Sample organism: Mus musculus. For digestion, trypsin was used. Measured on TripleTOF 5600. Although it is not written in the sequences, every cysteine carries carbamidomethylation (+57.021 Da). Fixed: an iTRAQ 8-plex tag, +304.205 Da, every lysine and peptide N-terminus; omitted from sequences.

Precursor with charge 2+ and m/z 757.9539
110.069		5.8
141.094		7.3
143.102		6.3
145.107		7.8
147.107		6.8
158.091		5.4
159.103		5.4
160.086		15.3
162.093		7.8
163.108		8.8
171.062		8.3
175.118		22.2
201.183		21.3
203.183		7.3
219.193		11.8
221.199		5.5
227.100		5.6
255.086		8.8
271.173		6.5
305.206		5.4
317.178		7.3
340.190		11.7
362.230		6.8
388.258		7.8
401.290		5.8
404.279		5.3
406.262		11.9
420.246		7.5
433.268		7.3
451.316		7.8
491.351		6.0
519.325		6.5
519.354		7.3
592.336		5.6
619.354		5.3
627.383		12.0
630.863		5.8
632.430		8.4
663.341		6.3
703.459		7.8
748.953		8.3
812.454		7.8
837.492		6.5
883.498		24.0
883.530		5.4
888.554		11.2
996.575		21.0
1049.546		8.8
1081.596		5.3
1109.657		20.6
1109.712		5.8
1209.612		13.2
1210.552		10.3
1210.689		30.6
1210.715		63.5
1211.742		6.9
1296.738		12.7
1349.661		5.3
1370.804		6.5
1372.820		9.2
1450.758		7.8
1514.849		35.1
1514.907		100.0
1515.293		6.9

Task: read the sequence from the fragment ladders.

The precursor ion at m/z 757.9539 carries charge 2+, so its neutral mass is 1513.893 Da.

From the C-terminus, the y series, with water plus one proton (19.018) as its origin:
y1 175.118: +156.100 = R
y3 401.290: +226.172 = possibly L/I + L/I
y5 627.383: +226.093 = a gap, perhaps E + P
y7 812.454: +185.071 = a gap, perhaps A + N, or G + Q
y8 883.498: +71.044 = A
y9 996.575: +113.077 = L/I
y10 1109.657: +113.082 = L/I
What remains between the final y ion and the whole peptide (MH+)? 405.24 = T with the terminal +304.21

In the b series, reading runs from the N-terminus and begins at a proton (1.007):
b1 406.262: +405.255 = T with the terminal +304.21
b2 519.354: +113.092 = L/I
b3 632.430: +113.076 = L/I
b4 703.459: +71.029 = A
b6 888.554: +185.095 = a gap, perhaps A + N, or G + Q

Putting the steps together: TLLA{185.095}{226.093}{226.172}R. This is not a full sequence. Any L could be I.

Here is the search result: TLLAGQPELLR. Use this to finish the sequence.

GQ accounts for the 185.095 gap (calc. 185.080).
PE accounts for the 226.093 gap (calc. 226.095).
LL accounts for the 226.172 gap (calc. 226.168).
Peptide mass: 1513.913 Da (calculated).

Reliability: probable, 90%
Peak labels: y1 (175.118), y3 (401.290), y5 (627.383), y7 (812.454), y8 (883.498), y9 (996.575), y10 (1109.657), b1 (406.262), b2 (519.354), b3 (632.430), b4 (703.459), b6 (888.554), y1-NH3 (158.091), y2-NH3 (271.173), b9-NH3 (1210.689), a2 (491.351), precursor-H2O^2 (748.953), int(PEL) (340.190)